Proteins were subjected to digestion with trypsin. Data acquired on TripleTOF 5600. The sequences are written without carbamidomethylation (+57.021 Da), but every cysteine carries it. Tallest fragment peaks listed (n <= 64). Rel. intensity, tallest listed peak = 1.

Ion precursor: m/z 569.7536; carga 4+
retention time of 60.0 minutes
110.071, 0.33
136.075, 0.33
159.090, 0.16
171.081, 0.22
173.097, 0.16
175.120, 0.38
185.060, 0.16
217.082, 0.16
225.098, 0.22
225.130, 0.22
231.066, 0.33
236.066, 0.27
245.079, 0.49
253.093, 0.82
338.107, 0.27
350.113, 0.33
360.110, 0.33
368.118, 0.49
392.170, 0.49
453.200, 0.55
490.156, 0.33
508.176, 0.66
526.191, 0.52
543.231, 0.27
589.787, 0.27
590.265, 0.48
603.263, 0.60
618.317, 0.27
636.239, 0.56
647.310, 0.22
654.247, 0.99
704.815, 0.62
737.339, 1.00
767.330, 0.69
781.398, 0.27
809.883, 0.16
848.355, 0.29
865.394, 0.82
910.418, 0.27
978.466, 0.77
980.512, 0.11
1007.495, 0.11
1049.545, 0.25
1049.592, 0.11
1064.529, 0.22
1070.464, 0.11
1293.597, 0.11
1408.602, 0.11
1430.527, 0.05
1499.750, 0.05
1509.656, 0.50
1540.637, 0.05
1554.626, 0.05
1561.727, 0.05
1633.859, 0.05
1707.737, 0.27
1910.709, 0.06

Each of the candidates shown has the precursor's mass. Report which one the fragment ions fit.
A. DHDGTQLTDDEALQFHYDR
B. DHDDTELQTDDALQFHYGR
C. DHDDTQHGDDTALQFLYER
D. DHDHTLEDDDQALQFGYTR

DHDGTQLTDDEALQFHYDR, candidate A. A count of matched b and y ions gives 15 for A, 3 for B, 3 for C and 4 for D.

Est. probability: 99%
Explained peaks: 175.120 y1; 590.265 y4; 737.339 y5; 865.394 y6; 978.466 y7; 589.787 y9++; 1293.597 y10; 1408.602 y11; 704.815 y11++; 1509.656 y12; 253.093 b2; 368.118 b3; 526.191 b5; 654.247 b6; 767.330 b7; 848.355 y6-NH3; 350.113 b3-H2O; 508.176 b5-H2O; 636.239 b6-H2O; 225.098 a2; 217.082 internal TD; 110.071 immonium H; 136.075 immonium Y